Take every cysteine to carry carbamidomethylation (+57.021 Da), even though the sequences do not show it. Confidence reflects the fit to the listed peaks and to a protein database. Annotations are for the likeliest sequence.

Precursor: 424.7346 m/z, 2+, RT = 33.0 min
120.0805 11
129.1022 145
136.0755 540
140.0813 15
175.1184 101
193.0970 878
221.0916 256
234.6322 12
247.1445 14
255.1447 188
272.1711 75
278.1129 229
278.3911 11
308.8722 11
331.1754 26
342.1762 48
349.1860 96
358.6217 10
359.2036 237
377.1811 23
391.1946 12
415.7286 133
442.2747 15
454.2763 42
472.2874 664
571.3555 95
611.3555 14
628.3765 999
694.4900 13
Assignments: 175.12 y1 +R, 272.17 y2 +P, 359.20 y3 +S, 472.29 y4 +L, 571.36 y5 +V, 628.38 y6 +G, 221.09 b2 +GY, 278.11 b3 +G, 377.18 b4 +V, 255.14 y2-NH3, 342.18 y3-NH3, 454.28 y4-H2O, 611.36 y6-NH3, 193.10 a2, 349.19 a4, 415.73 parent-H2O^2+, 136.08 Y immonium
Plausible peptides:
* GYGVLSPR (99%)
Modifications: none; Molecular formula: C38H61N11O11; Calculated mass: 847.4552 Da; Explained intensity: 94%; Species: Homo sapiens

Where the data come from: Sampled organism(s): Homo sapiens. The method of fragmentation was HCD.